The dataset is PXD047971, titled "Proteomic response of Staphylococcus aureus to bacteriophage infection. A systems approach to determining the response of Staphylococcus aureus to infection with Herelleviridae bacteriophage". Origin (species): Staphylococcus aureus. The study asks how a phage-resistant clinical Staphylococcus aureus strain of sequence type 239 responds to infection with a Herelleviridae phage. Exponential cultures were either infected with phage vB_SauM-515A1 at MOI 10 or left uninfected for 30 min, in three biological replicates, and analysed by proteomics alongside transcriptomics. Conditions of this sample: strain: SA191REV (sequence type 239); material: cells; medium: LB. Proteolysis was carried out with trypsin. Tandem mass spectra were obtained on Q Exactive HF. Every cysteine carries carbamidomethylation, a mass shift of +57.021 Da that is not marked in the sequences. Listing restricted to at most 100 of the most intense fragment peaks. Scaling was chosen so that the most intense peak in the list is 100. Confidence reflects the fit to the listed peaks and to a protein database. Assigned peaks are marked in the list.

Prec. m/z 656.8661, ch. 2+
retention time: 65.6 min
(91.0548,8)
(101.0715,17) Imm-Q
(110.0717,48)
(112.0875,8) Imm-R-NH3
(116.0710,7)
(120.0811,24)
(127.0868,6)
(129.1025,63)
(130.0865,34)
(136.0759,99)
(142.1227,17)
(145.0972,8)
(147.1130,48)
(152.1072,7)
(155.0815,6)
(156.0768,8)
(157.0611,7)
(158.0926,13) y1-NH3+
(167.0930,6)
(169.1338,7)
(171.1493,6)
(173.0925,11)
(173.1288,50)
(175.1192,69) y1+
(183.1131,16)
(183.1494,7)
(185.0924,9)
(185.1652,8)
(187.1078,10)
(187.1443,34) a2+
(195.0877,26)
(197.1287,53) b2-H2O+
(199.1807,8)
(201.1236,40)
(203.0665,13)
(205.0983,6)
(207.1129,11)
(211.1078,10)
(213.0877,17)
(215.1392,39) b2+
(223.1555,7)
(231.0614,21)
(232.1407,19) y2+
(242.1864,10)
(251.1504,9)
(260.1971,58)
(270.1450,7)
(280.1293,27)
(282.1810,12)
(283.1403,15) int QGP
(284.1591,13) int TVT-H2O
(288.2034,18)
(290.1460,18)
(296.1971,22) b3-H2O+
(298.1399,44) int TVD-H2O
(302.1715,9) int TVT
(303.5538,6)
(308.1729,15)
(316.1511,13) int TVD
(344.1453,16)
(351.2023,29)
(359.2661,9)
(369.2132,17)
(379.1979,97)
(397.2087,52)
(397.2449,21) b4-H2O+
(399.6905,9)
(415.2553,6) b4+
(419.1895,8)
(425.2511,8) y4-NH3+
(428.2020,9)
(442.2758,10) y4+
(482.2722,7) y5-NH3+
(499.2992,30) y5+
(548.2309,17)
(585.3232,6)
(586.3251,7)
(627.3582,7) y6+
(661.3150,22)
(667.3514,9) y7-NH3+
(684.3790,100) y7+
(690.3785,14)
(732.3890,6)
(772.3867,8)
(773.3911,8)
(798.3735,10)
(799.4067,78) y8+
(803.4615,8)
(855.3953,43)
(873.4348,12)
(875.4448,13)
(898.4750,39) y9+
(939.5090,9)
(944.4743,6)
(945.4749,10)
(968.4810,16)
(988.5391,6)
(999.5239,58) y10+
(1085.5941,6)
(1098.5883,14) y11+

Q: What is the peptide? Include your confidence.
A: LTVTVDGQGPIGR (0.99)